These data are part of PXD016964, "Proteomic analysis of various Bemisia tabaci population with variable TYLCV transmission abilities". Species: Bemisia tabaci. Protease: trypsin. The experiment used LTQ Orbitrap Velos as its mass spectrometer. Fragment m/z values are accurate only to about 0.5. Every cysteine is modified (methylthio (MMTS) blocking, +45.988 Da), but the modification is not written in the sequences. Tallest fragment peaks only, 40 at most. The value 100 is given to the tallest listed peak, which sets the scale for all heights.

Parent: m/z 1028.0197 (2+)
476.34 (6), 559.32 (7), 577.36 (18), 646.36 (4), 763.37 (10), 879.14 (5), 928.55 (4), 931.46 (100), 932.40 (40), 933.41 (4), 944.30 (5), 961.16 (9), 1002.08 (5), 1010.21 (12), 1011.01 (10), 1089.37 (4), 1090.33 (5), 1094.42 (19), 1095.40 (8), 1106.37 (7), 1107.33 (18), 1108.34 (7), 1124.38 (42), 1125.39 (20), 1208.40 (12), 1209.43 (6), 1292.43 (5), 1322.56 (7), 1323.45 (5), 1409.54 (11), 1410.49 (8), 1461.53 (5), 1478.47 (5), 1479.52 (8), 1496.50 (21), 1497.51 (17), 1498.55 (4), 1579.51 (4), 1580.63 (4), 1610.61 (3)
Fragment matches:
476.34: y4
577.36: y5
646.36: b6
763.37: y6
879.14: y15^2
928.55: y16^2
931.46: y8
932.40: y8 iso1
944.30: b9-17
961.16: b9
1094.42: y9
1095.40: y9 iso1
1106.37: b10-18
1107.33: b10-17
1108.34: b10-17 iso1
1124.38: b10
1125.39: b10 iso1
1208.40: y10
1209.43: y10 iso1
1292.43: b12
1322.56: y11
1323.45: y11 iso1
1409.54: y12
1410.49: y12 iso1
1461.53: b13-17
1479.52: y13-17
1496.50: y13
1497.51: y13 iso1
1579.51: b14
1580.63: b14 iso1
Proposed peptides: {"AQVFLSSNNYPAWTSITR": "99%"}
Mods: none
Molecular formula: C93H139N25O28
Explained intensity: 88%
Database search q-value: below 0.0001
Order not shown by the fragments: A1-Q2, F4-L5, P11-A12, S15-R18